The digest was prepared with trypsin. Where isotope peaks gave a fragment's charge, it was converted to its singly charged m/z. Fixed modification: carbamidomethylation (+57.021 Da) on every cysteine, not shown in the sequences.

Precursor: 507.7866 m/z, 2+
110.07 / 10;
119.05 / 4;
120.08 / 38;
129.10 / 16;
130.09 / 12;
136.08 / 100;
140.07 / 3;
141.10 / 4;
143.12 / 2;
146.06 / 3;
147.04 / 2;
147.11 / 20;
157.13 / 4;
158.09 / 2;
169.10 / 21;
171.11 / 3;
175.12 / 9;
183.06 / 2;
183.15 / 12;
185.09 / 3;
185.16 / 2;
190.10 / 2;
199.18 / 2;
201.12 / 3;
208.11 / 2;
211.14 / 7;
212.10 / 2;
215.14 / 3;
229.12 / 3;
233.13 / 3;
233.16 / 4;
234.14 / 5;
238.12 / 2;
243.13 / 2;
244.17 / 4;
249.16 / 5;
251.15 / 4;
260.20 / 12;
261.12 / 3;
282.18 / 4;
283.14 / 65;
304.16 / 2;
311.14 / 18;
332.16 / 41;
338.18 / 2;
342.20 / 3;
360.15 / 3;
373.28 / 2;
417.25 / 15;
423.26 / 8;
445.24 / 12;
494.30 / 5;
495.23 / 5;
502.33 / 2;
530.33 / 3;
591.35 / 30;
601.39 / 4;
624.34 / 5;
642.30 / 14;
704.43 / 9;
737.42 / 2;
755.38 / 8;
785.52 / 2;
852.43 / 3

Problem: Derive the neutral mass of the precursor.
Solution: 1013.559 Da; that is (m/z − 1.00728) times 2.

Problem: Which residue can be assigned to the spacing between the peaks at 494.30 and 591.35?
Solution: Observed 97.05, residue mass 97.05, matched to proline (P).

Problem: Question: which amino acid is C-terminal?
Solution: Lysine [K].

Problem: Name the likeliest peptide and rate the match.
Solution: YFIPAYIK
Posterior probability: 99%

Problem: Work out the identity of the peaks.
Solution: 147.11 -> y(1); 260.20 -> y(2); 423.26 -> y(3); 494.30 -> y(4); 591.35 -> y(5); 704.43 -> y(6); 311.14 -> b(2); 755.38 -> b(6); 129.10 -> y(1)-18; 130.09 -> y(1)-17; 283.14 -> a(2); 141.10 -> internal-PA-28; 169.10 -> internal-PA; 183.15 -> internal-IP-28; 211.14 -> internal-IP; 282.18 -> internal-IPA; 332.16 -> internal-PAY; 445.24 -> internal-IPAY; 120.08 -> imm F; 136.08 -> imm Y